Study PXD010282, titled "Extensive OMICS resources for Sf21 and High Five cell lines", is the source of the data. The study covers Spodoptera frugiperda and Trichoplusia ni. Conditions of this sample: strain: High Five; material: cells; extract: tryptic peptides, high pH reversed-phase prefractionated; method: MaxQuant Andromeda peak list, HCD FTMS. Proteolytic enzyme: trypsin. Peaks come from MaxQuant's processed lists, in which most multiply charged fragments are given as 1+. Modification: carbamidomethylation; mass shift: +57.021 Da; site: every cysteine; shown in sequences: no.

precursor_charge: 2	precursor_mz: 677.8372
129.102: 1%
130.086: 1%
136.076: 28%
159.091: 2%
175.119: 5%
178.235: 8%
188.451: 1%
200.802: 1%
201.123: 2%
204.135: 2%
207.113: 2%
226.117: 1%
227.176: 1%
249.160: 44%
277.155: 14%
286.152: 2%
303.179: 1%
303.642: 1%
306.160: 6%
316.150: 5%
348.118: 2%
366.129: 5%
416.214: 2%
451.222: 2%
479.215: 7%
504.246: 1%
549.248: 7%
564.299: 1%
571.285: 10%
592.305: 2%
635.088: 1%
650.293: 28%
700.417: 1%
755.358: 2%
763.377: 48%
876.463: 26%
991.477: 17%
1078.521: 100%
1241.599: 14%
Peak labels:
| m/z | ion |
|---|---|
| 175.119 | y1 |
| 306.160 | y2 |
| 549.248 | y4 |
| 650.293 | y5 |
| 763.377 | y6 |
| 876.463 | y7 |
| 991.477 | y8 |
| 1078.521 | y9 |
| 1241.599 | y10 |
| 277.155 | b2 |
| 479.215 | b4 |
| 592.305 | b5 |
| 249.160 | a2 |
| 451.222 | a4 |
| 227.176 | internal-II |
| 316.150 | internal-SDI |
| 348.118 | internal-YSD-H2O |
| 366.129 | internal-YSD |
| 136.076 | immonium Y |
Likeliest peptide: LYSDIITNEMR
Probability correct: 99%
Mods: none
Calculated monoisotopic mass: 1353.6599 Da
Mass error: -0.0 ppm
Bonds covered: 9 of 10
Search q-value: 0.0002
Protein: M-phase phosphoprotein 6 (LOC113501013, A0A7E5WBI9)
Protein positions: 40-50
Species: Trichoplusia ni
Measured neutral mass: 1353.660 Da